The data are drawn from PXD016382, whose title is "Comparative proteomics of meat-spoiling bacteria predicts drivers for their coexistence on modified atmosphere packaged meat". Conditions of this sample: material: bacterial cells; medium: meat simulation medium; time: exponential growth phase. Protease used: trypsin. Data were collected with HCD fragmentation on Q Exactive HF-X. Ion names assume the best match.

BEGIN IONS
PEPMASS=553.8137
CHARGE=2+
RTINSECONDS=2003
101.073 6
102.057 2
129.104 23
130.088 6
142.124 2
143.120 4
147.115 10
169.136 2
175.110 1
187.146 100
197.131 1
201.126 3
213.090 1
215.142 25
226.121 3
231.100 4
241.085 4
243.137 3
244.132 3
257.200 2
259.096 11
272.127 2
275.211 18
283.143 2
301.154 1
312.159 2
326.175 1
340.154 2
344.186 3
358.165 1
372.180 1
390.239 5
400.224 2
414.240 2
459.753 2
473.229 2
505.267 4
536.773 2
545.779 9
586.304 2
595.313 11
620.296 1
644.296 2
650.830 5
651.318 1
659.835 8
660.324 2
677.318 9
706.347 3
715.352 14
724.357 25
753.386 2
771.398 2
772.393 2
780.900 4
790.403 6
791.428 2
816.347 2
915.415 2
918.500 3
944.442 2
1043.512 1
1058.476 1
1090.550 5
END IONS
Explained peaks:
* 147.115 = y1 +K
* 791.428 = y8
* 129.104 = y1-H2O
* 130.088 = y1-NH3
* 344.186 = y7-NH3++
* 175.110 = a2
Sequences that fit:
1) TTISGIAQTSK - tentative, 55%